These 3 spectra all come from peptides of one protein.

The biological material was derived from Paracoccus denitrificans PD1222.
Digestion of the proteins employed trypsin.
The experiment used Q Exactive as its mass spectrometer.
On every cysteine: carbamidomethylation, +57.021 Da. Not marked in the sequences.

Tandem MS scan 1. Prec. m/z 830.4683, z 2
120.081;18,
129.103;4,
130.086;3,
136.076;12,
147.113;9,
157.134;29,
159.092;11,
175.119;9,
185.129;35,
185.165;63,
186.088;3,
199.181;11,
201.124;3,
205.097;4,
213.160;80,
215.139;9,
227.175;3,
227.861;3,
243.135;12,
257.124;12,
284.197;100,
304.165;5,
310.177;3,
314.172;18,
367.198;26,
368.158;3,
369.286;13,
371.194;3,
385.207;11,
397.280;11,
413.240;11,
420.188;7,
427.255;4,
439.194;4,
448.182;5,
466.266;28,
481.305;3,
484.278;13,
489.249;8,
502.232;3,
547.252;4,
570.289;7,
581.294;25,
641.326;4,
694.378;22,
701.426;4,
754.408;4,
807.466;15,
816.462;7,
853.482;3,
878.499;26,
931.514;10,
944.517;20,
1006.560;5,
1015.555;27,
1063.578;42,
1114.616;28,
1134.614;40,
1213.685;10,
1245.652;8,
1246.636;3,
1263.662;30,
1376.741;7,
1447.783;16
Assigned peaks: {"147.113": "y1 +K", "310.177": "y2 +Y", "367.198": "y3 +G", "466.266": "y4 +V", "581.294": "y5 +D", "694.378": "y6 +I", "807.466": "y7 +I", "878.499": "y8 +A", "1006.560": "y9 +Q", "1063.578": "y10 +G", "1134.614": "y11 +A", "1263.662": "y12 +E", "1376.741": "y13 +I", "1447.783": "y14 +A", "213.160": "b2 +VI", "284.197": "b3 +A", "397.280": "b4 +I", "853.482": "b9", "129.103": "y1-H2O", "130.086": "y1-NH3", "1245.652": "y12-H2O", "1246.636": "y12-NH3", "185.165": "a2", "369.286": "a4", "157.134": "IA-CO internal", "185.129": "IA internal", "186.088": "GQ internal", "199.181": "II-CO internal", "215.139": "IE-CO internal", "227.175": "II internal", "243.135": "IE internal", "257.124": "AGQ internal", "314.172": "AIE internal", "371.194": "IEAG internal", "385.207": "AIEA internal", "413.240": "AIID internal", "427.255": "IAIE internal", "136.076": "imm. Y"}
Potential peptides:
  VIAIEAGQAIIDVGYK, probability 0.99
Apparently also in the isolation window: AGDGFVVAGADILAQTR, 2+, precursor 830.94. Ions: y1 175.119, b5 448.182, b6 547.252, y6 701.426, y7 816.462, y9 944.517, y10 1015.555, y11 1114.616, y12 1213.685

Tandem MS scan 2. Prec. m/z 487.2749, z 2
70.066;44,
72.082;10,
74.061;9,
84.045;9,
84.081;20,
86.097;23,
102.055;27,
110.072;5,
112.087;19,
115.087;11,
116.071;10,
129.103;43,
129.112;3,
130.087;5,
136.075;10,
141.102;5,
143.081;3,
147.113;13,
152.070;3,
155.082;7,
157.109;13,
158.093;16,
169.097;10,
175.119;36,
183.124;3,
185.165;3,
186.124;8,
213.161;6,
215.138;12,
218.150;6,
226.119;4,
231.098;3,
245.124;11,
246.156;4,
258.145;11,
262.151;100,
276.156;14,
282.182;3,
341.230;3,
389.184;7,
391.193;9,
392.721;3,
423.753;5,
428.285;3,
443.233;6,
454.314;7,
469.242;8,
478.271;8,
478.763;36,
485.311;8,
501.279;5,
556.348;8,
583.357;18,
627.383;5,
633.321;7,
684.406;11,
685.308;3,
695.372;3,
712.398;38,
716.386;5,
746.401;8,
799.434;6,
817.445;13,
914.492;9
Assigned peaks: {"175.119": "y1 +R", "262.151": "y2 +S", "391.193": "y3 +E", "633.321": "y5 +LE", "746.401": "y6 +I", "817.445": "y7 +A", "341.230": "b3 +RAI", "454.314": "b4 +L", "583.357": "b5 +E", "712.398": "b6 +E", "799.434": "b7 +S", "157.109": "y1-H2O", "158.093": "y1-NH3", "245.124": "y2-NH3", "695.372": "b6-NH3", "129.112": "a1", "684.406": "a6", "478.271": "precursor-H2O++", "478.763": "precursor-NH3++", "84.045": "imm. E-H2O", "86.097": "imm. L/I", "102.055": "imm. E", "112.087": "imm. R-NH3"}
Potential peptides:
  RAILEESR, probability 0.99
Apparently also in the isolation window: KAEDGTTEAAGPIAK, 3+, precursor 486.92. Ions: y1 147.113, y2 218.150, y4 428.285, y5 485.311, y6 556.348, y7 627.383

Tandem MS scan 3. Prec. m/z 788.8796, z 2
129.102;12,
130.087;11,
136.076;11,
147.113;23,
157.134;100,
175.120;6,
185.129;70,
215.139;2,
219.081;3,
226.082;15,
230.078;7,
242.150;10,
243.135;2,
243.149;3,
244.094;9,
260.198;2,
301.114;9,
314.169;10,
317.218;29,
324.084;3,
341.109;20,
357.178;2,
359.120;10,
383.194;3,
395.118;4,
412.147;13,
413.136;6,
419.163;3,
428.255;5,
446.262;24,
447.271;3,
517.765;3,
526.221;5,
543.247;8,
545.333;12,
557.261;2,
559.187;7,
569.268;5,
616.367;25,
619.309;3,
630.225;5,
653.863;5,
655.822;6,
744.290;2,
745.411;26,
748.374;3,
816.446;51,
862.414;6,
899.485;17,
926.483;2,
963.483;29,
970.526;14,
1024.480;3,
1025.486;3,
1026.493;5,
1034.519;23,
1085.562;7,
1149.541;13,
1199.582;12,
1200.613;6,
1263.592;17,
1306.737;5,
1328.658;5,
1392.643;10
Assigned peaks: {"147.113": "y1 +K", "260.198": "y2 +I", "317.218": "y3 +G", "446.262": "y4 +E", "545.333": "y5 +V", "616.367": "y6 +A", "745.411": "y7 +E", "816.446": "y8 +A", "963.483": "y9 +M[Oxidation]", "1034.519": "y10 +A", "517.765": "y10++", "1149.541": "y11 +D", "1263.592": "y12 +N", "1392.643": "y13 +E", "185.129": "b2 +AL", "314.169": "b3 +E", "543.247": "b5 +ND", "129.102": "y1-H2O", "130.087": "y1-NH3", "428.255": "y4-H2O", "899.485": "y9-CH4SO", "970.526": "y10-CH4SO", "526.221": "b5-NH3", "744.290": "b7-NH3", "157.134": "a2", "215.139": "LE-CO internal", "219.081": "AM[Oxidation] internal", "226.082": "EN-H2O internal", "230.078": "ND internal", "243.135": "LE internal", "244.094": "EN internal", "301.114": "NDA internal", "341.109": "END-H2O internal", "357.178": "LEN internal", "359.120": "END internal", "419.163": "AM[Oxidation]AE internal"}
Potential peptides:
  ALENDAM[Oxidation]AEAVEGIK, probability 0.99

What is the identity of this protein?
30S ribosomal protein S1 (Pden_3786, A1B8K8).

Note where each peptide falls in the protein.
VIAIEAGQAIIDVGYK (45-60), RAILEESR (188-195), ALENDAMAEAVEGIK (452-466).

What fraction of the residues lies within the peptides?
The covered part amounts to 39 of 571 residues (7%).